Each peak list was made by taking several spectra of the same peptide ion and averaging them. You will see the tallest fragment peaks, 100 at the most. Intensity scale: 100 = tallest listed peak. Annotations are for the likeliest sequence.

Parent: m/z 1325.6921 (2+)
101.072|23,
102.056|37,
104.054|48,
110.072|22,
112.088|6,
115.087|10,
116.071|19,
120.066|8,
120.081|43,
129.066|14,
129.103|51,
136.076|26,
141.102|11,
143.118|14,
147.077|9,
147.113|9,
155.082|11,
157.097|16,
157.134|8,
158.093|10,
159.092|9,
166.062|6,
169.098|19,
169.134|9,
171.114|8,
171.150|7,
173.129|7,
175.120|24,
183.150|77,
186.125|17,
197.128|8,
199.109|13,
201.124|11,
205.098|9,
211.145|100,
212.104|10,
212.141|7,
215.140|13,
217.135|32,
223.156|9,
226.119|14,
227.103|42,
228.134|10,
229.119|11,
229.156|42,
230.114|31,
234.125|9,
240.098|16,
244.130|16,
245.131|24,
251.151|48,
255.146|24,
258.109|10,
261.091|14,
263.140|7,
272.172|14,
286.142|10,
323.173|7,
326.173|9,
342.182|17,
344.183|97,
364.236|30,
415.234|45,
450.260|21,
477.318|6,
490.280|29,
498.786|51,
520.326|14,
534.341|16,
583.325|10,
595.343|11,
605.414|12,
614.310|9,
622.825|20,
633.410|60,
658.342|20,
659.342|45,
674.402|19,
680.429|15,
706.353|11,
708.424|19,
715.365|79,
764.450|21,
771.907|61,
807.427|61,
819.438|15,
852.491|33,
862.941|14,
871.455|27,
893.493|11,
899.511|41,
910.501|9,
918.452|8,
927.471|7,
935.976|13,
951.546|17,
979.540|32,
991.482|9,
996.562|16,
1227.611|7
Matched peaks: 175.120 is y1+ | 272.172 is y2+ | 490.280 is y4+ | 706.353 is y6+ | 819.438 is y7+ | 991.482 is y9+ | 658.342 is y12++ | 715.365 is y13++ | 771.907 is y14++ | 807.427 is y15++ | 871.455 is y16++ | 935.976 is y17++ | 251.151 is b2+ | 364.236 is b3+ | 477.318 is b4+ | 534.341 is b5+ | 633.410 is b6+ | 158.093 is y1-NH3+ | 255.146 is y2-NH3+ | 1227.611 is y11-NH3+ | 862.941 is y16-NH3++ | 927.471 is y17-NH3++ | 223.156 is a2+ | 605.414 is a6+ | 286.142 is internal-GDI | 101.072 is imm. Q | 102.056 is imm. E | 104.054 is imm. M | 110.072 is imm. H | 112.088 is imm. R-NH3 | 120.081 is imm. F
Leading candidate: LHILGVM(ox)EQAINAPRGDISEFAPR
Estimated probability: 0.99
Backbone bonds with an ion: 17 of 23; Source protein: Polyribonucleotide nucleotidyltransferase (pnp, P05055); Stretches of unproven order: L1-H2, A13-R15, G16-D17, S19-E20, F21-A22

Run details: Origin (species): Escherichia coli. The experiment used HCD for fragmentation.